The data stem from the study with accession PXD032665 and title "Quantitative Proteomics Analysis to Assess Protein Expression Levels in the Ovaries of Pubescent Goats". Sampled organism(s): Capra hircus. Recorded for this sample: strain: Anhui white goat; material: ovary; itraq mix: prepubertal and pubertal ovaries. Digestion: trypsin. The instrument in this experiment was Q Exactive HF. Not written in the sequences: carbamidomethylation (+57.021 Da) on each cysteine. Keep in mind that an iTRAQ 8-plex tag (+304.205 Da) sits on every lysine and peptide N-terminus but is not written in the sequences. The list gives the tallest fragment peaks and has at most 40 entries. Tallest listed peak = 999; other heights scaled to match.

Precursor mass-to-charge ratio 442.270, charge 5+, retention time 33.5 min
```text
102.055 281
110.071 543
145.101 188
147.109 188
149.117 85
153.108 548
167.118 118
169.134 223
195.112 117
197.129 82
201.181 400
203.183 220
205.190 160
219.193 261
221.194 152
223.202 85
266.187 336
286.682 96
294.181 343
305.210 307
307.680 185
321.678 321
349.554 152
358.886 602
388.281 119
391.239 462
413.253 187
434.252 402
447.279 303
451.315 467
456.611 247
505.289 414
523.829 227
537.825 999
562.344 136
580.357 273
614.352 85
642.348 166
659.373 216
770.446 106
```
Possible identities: {"EAHKPPVFLEK": 0.99}
Formula: C82[13C]21H167N24[15N]3O25
Theoretical neutral mass: 2206.3242 Da
Matched intensity: 61%
Bonds covered: 8 of 10
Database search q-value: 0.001
Residues whose order the peaks leave open: P6-V7, F8-L9
Fragment assignments:
```text
102.055 281 imm(E)
110.071 543 imm(H)
145.101 188 ?
147.109 188 ?
149.117 85 ?
153.108 548 ?
167.118 118 internal-PP-CO
169.134 223 internal-PV-CO
195.112 117 internal-PP
197.129 82 internal-PV
201.181 400 ?
203.183 220 ?
205.190 160 ?
219.193 261 ?
221.194 152 ?
223.202 85 ?
266.187 336 ?
286.682 96 ?
294.181 343 internal-PPV
305.210 307 cleaved tag
307.680 185 ?
321.678 321 b3^2
349.554 152 ?
358.886 602 b4^3
388.281 119 ?
391.239 462 b5^3
413.253 187 ?
434.252 402 b1
447.279 303 ?
451.315 467 y1
456.611 247 b7^3
505.289 414 b2
523.829 227 ?
537.825 999 b4^2
562.344 136 y2-H2O
580.357 273 y2
614.352 85 a3
642.348 166 b3
659.373 216 ?
770.446 106 ?
```